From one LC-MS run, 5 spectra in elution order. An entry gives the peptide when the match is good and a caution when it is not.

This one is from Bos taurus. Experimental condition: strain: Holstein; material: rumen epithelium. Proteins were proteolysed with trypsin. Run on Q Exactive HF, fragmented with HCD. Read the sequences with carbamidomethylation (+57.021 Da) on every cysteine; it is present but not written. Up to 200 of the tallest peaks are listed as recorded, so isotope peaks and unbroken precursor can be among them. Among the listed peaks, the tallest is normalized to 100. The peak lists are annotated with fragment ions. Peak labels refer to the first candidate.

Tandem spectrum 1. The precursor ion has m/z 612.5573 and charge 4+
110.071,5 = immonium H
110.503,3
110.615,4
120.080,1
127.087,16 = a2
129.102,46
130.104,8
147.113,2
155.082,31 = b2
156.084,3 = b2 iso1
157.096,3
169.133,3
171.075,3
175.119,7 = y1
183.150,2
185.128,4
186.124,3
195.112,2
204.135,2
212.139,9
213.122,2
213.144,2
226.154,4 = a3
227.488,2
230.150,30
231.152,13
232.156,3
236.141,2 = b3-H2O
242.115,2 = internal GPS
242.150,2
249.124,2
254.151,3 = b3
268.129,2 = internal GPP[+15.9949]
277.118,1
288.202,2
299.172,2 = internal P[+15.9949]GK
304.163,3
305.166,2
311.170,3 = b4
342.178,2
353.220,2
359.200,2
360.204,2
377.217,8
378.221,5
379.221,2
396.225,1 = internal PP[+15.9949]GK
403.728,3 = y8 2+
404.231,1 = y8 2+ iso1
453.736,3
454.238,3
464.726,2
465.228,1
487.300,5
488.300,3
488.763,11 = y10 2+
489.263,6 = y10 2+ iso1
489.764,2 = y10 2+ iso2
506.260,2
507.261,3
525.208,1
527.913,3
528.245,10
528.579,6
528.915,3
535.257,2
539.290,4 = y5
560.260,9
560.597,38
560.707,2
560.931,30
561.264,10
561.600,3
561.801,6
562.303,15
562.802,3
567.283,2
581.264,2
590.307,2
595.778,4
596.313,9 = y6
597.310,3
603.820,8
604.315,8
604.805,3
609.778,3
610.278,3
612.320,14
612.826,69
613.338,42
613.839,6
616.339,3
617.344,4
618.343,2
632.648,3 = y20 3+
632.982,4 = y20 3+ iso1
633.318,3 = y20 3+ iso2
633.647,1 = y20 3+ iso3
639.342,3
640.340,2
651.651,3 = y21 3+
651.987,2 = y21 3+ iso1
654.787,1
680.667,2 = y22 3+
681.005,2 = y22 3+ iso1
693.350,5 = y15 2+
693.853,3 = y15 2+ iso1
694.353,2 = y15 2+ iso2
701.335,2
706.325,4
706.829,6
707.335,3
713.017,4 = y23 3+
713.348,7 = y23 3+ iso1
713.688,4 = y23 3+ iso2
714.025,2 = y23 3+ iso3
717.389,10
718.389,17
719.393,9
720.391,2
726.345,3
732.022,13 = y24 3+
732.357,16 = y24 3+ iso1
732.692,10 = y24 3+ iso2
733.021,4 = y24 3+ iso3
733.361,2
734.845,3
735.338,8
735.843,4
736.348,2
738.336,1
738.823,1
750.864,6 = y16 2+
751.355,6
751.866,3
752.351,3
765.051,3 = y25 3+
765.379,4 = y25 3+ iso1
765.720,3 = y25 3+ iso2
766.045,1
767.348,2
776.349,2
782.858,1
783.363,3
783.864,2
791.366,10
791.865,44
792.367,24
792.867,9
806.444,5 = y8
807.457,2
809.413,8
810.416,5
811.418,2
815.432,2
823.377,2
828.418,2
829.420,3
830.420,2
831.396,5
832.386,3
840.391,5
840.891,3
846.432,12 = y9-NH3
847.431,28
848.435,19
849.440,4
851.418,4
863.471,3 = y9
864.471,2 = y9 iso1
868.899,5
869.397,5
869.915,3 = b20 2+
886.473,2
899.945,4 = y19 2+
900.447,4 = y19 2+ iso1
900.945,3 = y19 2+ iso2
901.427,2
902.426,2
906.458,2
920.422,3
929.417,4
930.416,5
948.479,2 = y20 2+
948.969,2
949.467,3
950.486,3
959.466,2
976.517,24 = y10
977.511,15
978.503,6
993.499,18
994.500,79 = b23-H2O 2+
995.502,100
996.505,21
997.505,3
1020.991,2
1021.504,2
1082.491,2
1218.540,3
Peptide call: GPVGPSGPP[+15.9949]GKDGASGHP[+15.9949]GPIGPP[+15.9949]GPR
Certainty: 0.50
Precursor neutral mass: 2446.200 Da

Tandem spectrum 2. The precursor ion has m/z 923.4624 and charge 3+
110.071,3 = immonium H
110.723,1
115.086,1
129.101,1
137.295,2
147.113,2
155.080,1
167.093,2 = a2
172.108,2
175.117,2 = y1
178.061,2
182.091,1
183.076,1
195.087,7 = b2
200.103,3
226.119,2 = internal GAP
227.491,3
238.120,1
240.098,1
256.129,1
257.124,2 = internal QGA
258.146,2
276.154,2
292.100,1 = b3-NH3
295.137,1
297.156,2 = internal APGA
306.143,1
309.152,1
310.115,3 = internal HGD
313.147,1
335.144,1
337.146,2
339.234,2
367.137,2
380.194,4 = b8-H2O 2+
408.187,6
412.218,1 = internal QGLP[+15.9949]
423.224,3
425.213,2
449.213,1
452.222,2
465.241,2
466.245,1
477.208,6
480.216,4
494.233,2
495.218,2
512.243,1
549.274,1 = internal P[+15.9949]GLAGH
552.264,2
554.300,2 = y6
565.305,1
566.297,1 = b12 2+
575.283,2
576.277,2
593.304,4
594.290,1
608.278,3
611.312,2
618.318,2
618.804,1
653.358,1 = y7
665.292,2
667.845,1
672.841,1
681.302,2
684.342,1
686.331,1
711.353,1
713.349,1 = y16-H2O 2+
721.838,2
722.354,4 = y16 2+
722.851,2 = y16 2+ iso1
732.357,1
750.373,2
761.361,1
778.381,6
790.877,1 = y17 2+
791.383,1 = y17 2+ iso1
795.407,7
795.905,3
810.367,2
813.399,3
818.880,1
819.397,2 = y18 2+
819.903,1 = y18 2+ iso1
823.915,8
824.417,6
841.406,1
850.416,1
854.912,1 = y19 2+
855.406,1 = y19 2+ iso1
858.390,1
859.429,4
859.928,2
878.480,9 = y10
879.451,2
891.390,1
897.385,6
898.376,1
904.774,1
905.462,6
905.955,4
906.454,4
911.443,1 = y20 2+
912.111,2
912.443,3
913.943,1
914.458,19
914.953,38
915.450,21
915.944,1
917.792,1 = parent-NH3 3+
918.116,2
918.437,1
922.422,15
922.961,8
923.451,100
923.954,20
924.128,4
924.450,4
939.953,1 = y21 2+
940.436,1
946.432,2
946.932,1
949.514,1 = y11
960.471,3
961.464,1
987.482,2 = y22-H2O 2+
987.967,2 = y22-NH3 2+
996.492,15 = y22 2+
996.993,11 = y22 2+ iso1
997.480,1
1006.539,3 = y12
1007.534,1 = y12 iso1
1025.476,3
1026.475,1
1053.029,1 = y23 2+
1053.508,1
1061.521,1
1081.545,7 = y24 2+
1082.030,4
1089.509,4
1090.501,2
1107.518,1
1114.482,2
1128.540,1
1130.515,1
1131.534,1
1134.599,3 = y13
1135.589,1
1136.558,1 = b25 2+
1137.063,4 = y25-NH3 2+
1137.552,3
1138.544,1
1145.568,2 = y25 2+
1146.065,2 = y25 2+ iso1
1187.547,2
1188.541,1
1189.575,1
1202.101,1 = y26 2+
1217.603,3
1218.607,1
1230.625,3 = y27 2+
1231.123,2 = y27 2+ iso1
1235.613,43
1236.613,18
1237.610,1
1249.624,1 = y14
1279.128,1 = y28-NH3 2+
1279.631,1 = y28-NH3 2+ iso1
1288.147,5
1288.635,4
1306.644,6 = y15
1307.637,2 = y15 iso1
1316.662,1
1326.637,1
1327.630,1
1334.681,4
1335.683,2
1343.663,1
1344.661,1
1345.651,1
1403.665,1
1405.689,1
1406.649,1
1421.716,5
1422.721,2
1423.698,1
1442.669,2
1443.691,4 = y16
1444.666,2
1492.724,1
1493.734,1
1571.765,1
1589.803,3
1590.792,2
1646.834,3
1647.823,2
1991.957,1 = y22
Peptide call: GHNGLQGLP[+15.9949]GLAGHHGDQGAPGAVGPAGPR
Certainty: 0.70
Precursor neutral mass: 2767.365 Da

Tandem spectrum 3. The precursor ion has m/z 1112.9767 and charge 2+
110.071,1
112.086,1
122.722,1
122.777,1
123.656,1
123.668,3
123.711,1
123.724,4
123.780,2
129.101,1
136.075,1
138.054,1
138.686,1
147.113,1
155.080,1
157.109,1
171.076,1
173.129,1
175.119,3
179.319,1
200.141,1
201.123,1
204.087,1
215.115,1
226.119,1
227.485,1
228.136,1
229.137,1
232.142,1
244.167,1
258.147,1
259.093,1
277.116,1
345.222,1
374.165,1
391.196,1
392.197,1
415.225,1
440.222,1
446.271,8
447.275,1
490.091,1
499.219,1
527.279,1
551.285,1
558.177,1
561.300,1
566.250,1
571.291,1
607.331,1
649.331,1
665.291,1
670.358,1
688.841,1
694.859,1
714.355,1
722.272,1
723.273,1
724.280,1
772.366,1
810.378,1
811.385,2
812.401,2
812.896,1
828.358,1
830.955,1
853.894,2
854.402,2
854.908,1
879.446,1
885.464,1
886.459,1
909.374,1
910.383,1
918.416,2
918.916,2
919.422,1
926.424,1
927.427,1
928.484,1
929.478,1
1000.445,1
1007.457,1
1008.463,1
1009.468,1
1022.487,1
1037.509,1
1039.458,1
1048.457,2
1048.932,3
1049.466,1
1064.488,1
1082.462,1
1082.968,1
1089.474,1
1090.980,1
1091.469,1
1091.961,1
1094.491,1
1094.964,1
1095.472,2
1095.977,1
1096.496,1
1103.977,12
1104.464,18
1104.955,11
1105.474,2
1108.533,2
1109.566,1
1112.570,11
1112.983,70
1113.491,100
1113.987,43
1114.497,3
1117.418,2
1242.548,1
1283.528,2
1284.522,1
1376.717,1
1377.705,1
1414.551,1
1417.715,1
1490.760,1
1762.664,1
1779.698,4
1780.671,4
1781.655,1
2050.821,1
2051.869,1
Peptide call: not identified
Precursor neutral mass: 2223.939 Da

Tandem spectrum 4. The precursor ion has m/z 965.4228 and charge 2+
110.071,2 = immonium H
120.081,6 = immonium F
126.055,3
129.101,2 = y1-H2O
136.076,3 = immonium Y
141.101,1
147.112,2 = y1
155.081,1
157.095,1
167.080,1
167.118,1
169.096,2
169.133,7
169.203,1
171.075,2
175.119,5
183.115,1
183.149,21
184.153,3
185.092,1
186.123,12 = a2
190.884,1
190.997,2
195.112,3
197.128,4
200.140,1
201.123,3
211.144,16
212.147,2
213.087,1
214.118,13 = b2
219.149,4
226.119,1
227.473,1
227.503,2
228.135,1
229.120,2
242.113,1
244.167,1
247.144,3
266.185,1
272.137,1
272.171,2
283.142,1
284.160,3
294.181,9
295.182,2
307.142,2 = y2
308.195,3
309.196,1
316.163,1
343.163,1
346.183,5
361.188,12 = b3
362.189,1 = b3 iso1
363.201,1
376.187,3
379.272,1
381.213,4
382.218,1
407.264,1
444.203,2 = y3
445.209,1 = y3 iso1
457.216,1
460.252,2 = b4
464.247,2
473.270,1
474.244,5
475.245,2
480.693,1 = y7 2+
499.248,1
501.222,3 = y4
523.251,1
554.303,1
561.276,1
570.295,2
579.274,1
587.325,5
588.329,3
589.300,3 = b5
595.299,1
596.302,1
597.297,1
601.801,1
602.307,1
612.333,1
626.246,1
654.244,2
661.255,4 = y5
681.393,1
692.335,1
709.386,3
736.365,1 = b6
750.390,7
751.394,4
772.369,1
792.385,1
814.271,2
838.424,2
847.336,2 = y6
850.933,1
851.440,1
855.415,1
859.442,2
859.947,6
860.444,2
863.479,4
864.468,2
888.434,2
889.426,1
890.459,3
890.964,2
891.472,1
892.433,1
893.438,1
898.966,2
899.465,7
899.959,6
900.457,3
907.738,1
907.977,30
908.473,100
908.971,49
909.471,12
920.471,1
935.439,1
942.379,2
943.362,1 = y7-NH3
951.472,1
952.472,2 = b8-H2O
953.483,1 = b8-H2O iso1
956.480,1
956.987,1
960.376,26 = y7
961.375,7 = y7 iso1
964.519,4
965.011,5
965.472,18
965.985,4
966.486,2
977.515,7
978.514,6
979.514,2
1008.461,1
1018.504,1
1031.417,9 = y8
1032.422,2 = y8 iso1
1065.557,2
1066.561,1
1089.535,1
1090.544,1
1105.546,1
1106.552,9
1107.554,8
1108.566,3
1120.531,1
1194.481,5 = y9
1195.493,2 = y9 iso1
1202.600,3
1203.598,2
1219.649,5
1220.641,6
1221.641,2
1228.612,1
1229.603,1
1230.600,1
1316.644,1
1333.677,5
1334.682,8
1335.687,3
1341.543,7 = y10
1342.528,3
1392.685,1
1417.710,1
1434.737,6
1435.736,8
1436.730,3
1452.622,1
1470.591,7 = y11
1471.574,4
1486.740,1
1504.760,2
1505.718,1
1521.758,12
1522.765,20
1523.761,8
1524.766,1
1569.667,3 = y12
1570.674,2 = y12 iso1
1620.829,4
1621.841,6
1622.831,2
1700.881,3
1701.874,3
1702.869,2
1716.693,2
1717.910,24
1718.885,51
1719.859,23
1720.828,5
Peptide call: NVFVEFYAP[+15.9949]WCGHCK
Certainty: 0.90
Mods: oxidation on P9 | Molecular formula: C89H120N22O23S2 | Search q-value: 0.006 | Precursor neutral mass: 1928.831 Da

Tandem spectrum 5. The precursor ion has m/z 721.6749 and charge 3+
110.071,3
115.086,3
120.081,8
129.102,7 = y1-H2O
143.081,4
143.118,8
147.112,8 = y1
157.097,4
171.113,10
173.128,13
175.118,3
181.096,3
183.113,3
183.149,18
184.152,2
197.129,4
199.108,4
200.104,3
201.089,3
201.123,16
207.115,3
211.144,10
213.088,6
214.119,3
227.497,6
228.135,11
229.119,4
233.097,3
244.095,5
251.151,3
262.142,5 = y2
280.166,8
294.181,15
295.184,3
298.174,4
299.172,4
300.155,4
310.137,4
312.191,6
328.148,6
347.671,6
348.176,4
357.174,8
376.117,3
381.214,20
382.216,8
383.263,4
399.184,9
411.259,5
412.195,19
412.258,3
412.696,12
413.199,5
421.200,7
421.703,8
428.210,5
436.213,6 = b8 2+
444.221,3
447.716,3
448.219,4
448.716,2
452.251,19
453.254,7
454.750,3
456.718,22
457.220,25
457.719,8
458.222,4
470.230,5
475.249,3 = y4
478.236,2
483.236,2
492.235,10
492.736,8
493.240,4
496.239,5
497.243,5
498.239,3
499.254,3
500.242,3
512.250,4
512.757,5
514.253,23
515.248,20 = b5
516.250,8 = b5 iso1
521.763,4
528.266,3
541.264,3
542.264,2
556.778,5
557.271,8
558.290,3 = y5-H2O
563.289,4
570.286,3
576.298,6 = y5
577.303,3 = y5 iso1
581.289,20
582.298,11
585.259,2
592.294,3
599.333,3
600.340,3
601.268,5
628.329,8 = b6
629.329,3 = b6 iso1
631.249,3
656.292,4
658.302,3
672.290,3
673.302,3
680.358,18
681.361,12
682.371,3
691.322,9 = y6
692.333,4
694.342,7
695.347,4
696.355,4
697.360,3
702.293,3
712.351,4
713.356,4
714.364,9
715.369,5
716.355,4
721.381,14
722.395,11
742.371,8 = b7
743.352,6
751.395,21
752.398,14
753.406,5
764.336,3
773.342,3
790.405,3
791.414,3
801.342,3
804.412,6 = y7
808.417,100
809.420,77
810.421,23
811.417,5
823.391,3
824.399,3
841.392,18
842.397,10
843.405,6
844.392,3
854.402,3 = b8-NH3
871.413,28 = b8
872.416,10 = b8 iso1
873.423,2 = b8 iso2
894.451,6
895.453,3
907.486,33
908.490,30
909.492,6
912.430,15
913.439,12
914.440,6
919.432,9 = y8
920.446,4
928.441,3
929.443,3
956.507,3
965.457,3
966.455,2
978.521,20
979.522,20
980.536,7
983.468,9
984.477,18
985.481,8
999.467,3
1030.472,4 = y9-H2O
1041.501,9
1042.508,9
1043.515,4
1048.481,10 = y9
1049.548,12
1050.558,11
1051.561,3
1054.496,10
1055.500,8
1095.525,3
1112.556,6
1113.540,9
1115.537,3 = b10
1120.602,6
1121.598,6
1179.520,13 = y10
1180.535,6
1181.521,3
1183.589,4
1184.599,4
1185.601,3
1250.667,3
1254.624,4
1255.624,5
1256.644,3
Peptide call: KN[+0.9840]EAAINEIMEDLDTNVDK
Certainty: 0.80
Precursor neutral mass: 2162.003 Da